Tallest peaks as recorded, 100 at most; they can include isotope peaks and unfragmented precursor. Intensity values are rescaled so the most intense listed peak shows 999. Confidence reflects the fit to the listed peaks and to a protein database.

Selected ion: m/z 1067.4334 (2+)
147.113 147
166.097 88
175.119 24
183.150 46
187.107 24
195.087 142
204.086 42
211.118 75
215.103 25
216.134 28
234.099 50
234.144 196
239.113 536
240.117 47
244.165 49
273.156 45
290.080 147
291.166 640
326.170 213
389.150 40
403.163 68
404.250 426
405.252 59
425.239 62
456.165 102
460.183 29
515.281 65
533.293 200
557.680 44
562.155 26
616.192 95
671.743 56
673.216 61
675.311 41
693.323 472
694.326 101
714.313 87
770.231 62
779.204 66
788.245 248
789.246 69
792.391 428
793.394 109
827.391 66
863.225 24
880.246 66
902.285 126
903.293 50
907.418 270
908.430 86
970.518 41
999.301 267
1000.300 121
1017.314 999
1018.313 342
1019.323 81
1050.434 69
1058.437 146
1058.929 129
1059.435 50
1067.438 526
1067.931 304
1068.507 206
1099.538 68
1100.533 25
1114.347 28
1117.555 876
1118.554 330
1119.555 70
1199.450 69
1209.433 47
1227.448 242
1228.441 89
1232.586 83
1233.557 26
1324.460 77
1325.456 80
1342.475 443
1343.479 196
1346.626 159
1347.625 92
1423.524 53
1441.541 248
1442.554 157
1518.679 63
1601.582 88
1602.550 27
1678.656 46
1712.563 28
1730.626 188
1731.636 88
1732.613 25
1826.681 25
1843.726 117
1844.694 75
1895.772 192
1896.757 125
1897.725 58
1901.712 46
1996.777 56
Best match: HTGC(cam)C(cam)GDNDPIDVC(cam)EIGSK
Assignment confidence: confident, 99%
Molecular formula: C83H132N26O34S3; Monoisotopic mass: 2132.8561 Da; Backbone bonds with an ion: 17 of 18; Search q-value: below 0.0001; Organism: Homo sapiens; Measured neutral mass: 2132.852 Da
Ions assigned:
147.113,y1
187.107,internal-DV-CO
211.118,a2
215.103,internal-DV
216.134,y2-H2O
234.144,y2
239.113,b2
240.117,b2 13C
273.156,y3-H2O
290.080,internal-C(cam)E
291.166,y3
326.170,internal-DPI
389.150,internal-VC(cam)E
403.163,internal-C(cam)EI
404.250,y4
405.252,y4 13C
425.239,internal-PIDV
456.165,b4
460.183,internal-C(cam)EIG
515.281,y5-H2O
533.293,y5
557.680,b10^2
616.192,b5
671.743,b12^2
673.216,b6
675.311,y6-H2O
693.323,y6
694.326,y6 13C
714.313,internal-PIDVC(cam)E
770.231,b7-H2O
788.245,b7
789.246,b7 13C
792.391,y7
793.394,y7 13C
902.285,b8
903.293,b8 13C
907.418,y8
908.430,y8 13C
999.301,b9-H2O
1000.300,b9-H2O 13C
1017.314,b9
1018.313,b9 13C
1019.323,b9 13C2
1058.437,prec-H2O^2
1058.929,prec-H2O^2 13C
1059.435,prec-H2O^2 13C2
1067.438,prec^2
1067.931,prec^2 13C
1099.538,y10-H2O
1100.533,y10-H2O 13C
1117.555,y10
1118.554,y10 13C
1119.555,y10 13C2
1199.450,a11
1209.433,b11-H2O
1227.448,b11
1232.586,y11
1324.460,b12-H2O
1325.456,b12-NH3
1342.475,b12
1343.479,b12 13C
1346.626,y12
1347.625,y12 13C
1423.524,b13-H2O
1441.541,b13
1442.554,b13 13C
1518.679,y14
1601.582,b14
1730.626,b15
1731.636,b15 13C
1826.681,b16-NH3
1895.772,y17
1996.777,y18

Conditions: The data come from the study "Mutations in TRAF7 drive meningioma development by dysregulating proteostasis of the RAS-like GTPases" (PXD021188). The sample was taken from Homo sapiens. Digestion protease: trypsin. MS/MS acquired on Q Exactive HF.